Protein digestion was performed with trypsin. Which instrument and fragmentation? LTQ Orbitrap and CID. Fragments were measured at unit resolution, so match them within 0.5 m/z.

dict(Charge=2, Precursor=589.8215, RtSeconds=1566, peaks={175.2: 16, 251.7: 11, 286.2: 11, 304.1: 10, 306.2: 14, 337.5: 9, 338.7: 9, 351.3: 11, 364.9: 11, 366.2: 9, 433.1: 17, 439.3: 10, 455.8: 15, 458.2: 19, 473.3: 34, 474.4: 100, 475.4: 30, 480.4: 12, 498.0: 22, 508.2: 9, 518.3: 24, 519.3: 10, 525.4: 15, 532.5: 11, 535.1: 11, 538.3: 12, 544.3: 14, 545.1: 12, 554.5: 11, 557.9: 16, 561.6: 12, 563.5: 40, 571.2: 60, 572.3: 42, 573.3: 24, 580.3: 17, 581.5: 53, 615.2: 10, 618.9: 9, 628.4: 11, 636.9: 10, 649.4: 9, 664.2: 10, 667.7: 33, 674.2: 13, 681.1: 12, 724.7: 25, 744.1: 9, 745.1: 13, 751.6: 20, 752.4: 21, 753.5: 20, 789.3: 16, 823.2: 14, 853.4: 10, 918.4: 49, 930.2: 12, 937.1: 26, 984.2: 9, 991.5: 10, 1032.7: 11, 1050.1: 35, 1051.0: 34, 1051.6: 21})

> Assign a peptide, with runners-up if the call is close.
KLNAAFSWNK (0.99)

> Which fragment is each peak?
498.0	b5
581.5	parent-NH3++
681.1	y5
752.4	y6
823.2	y7
918.4	b8
1050.1	y9

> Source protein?
Diaminopimelate decarboxylase (C8U37_108119, A0A2T5IL51), residues 37 to 46.

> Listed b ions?
b5 and b8.

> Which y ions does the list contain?
y5, y6, y7 and y9.

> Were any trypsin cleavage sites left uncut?
Yes: after K1 (1 in all).